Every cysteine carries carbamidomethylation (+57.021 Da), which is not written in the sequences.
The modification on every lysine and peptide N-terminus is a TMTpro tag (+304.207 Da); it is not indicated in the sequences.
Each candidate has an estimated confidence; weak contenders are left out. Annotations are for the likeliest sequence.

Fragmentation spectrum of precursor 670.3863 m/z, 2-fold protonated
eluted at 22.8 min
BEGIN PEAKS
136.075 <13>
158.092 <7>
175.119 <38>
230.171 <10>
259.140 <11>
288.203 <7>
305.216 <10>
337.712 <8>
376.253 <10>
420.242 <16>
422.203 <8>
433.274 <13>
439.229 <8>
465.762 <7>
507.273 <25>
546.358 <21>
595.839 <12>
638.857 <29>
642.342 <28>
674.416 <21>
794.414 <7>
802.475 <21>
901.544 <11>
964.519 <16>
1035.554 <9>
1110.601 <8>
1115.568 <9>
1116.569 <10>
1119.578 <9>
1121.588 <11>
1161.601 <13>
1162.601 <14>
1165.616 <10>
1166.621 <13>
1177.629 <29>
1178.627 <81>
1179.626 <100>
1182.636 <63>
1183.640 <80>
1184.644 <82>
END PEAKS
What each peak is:
175.119 → y1
439.229 → y3
794.414 → y6
964.519 → y8
376.253 → b1
433.274 → b2
546.358 → b3
674.416 → b4
802.475 → b5
901.544 → b6
158.092 → y1-NH3
259.140 → y2-NH3
422.203 → y3-NH3
136.075 → imm Y
305.216 → intact tag
Likeliest peptide: AGIQQVYTR
ID confidence: 0.99
Mods: only the fixed ones | Theoretical neutral mass: 1338.7580 Da | Explained intensity: 24% | Bond coverage: 7 of 8 | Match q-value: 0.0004 | Protein match: Cullin-1 (CUL1, Q13616) | Protein positions: 26-34 | Protein's organism: Homo sapiens

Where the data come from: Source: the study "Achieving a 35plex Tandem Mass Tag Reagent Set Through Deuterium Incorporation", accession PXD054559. Organism of origin: Homo sapiens. Sample details: material: cells. Proteolysis: trypsin. Ion dissociation was performed by HCD.